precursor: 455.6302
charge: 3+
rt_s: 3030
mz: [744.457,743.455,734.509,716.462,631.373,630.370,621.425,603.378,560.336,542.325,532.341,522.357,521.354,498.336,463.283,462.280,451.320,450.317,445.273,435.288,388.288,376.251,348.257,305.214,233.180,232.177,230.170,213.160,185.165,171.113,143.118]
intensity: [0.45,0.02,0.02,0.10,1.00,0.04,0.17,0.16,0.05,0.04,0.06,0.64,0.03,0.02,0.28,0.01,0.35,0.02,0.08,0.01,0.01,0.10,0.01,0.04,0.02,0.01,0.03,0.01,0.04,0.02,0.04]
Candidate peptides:
  [TMTpro]-ASPALVAK[TMTpro]	99%
Mods: a TMTpro tag on the N-terminus and a TMTpro tag on K8
Matched intensity: 94%
Protein: RCG55706 (Stam, A0A0G2K9W6)
Residues: 155-162
Species: Rattus norvegicus
Measured neutral mass: 1363.869 Da
Labelled peaks: 143.118 = int. VA-28 | 171.113 = int. VA | 185.165 = int. LV-28 | 213.160 = int. LV | 305.214 = intact tag | 348.257 = a1 | 376.251 = b1 | 435.288 = a2 | 445.273 = b2-18 | 451.320 = y1 | 463.283 = b2 | 522.357 = y2 | 532.341 = a3 | 542.325 = b3-18 | 560.336 = b3 | 603.378 = a4 | 621.425 = y3 | 631.373 = b4 | 716.462 = a5 | 734.509 = y4 | 744.457 = b5

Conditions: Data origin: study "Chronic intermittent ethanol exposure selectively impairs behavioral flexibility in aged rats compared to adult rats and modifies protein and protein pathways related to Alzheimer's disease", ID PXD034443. Taxonomy: Rattus norvegicus. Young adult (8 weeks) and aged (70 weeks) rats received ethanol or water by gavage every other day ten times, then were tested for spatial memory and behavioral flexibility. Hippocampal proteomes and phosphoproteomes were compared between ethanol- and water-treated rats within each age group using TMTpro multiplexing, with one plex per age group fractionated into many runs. Experimental condition: material: hippocampus; time: aged (70 weeks old at start); tmt mix: ethanol gavage and water gavage rats; fraction: 12. Enzyme used for proteolysis: trypsin. MS used: Q Exactive HF.